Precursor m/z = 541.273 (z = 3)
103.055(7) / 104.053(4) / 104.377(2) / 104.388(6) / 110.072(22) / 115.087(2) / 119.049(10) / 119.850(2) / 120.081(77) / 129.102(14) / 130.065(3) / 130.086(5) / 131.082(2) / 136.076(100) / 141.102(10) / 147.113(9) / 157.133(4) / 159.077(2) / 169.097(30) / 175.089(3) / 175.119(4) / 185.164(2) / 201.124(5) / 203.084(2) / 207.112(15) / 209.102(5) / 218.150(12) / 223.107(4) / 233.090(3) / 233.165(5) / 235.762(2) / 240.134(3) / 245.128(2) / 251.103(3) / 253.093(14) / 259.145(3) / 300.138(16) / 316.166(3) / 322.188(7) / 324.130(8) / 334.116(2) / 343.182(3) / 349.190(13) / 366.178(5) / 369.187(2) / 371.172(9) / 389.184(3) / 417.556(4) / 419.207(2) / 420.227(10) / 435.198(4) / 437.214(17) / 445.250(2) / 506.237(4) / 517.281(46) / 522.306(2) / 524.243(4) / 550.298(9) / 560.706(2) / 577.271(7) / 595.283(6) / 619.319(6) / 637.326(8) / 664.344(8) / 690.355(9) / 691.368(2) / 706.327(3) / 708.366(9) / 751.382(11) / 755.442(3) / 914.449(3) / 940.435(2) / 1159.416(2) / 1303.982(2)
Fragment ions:
136.076,Imm-Y
120.081,Imm-F
517.281,y(5)+
169.097,int PA
110.072,Imm-H
437.214,b(4)+
300.138,int PAM
129.102,y(1)-H2O+
253.093,int HD
349.190,y(3)+
218.150,y(2)+
751.382,y(7)+
420.227,y(4)+
141.102,int PA-CO
147.113,y(1)+
371.172,int PAMA
690.355,b(7)-H2O+
708.366,b(7)+
550.298,b(5)+
664.344,y(6)+
324.130,int AHD
637.326,b(6)+
322.188,b(3)+
619.319,b(6)-H2O+
209.102,int AH
366.178,int HDI
130.086,y(1)-NH3+
201.124,y(2)-NH3+
157.133,a(2)+
223.107,int YS-CO
104.053,Imm-M
259.145,y(5)++
175.089,int AM-CO
233.090,int YS-H2O
251.103,int YS
316.166,int FPA
914.449,y(8)+
159.077,int SA
203.084,int AM
522.306,a(5)+
245.128,int FP
419.207,b(4)-H2O+
131.082,int SA-CO
First choice: IAHDISAYSFPAMAK (99%)
Theoretical neutral mass: 1620.7970 Da
Explained intensity: 82%
Species: Bordetella bronchiseptica
Precursor neutral mass: 1620.797 Da

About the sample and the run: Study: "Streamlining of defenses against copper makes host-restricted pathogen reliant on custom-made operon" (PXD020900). Sample: Bordetella bronchiseptica. Experimental condition: material: cells; medium: Stainer-Scholte medium. Digestion of the proteins employed trypsin. The instrument was Q Exactive.